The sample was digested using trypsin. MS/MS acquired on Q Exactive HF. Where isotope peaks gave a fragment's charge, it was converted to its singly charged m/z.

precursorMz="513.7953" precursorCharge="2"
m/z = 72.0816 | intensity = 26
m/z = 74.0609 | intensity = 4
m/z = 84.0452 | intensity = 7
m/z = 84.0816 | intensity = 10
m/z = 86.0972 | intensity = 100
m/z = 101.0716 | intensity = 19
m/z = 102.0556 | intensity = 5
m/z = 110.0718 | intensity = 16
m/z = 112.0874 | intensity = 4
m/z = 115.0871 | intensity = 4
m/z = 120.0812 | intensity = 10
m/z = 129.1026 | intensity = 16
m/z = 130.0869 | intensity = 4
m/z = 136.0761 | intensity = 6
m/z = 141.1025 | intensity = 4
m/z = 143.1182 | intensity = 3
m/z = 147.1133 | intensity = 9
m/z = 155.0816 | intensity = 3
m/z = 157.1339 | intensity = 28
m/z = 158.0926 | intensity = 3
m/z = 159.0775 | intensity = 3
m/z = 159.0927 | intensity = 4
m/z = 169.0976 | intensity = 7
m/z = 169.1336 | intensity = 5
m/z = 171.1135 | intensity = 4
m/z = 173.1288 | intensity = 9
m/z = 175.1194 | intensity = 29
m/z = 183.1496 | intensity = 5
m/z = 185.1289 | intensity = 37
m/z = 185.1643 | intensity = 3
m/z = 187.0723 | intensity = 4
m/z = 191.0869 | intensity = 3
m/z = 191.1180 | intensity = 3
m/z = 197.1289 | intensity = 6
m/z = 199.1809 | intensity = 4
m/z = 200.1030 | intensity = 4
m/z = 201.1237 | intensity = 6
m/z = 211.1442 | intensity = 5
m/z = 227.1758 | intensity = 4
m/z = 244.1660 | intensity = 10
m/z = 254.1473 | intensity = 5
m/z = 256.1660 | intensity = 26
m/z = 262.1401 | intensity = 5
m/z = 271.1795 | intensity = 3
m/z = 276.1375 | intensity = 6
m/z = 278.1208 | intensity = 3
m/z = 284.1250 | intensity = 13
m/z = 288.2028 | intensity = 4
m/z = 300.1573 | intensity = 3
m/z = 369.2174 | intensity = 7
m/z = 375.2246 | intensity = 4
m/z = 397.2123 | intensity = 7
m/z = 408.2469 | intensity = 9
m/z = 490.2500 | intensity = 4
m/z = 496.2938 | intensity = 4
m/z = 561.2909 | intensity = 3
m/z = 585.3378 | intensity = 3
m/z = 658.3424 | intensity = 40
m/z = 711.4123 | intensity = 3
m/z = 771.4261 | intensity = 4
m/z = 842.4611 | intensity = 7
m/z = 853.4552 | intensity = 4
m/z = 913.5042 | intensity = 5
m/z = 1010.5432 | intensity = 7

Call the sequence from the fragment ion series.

The precursor ion (m/z 513.7953, charge 2+) has a neutral mass of 1025.576 Da.

y ladder (C-terminus first), start = water + proton (19.018):
y1 147.1133: +128.0955 = K
y2 262.1401: +115.0268 = D
y3 375.2246: +113.0845 = L/I
y4 490.2500: +115.0254 = D
y5 561.2909: +71.0409 = A
y6 658.3424: +97.0515 = P
y7 771.4261: +113.0837 = L/I
y8 842.4611: +71.0350 = A
y9 913.5042: +71.0431 = A
Spacing between the final y ion and MH+: 113.08 = L/I

Starting from a proton (1.007), the b series reads from the N-terminus:
b2 185.1289: +184.1216 = a gap (could be A + L/I, in either order)
b3 256.1660: +71.0371 = A

Sequence matched: LAALPADIDK (theoretical mass 1025.576 Da). These steps cannot tell L from I.

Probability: 0.99
Ion assignments: 84.0816: imm K-NH3, 86.0972: imm L/I, 129.1026: y1-H2O, 130.0869: y1-NH3, 141.1025: internal PA-CO, 147.1133: y1, 157.1339: a2, 159.0775: internal AD-CO, 169.0976: internal PA, 183.1496: internal LP-CO, 185.1289: b2, 187.0723: internal AD, 211.1442: internal LP, 256.1660: b3, 262.1401: y2, 284.1250: internal PAD, 300.1573: internal ADI, 375.2246: y3, 397.2123: internal LPAD, 490.2500: y4, 561.2909: y5, 658.3424: y6, 771.4261: y7, 842.4611: y8, 913.5042: y9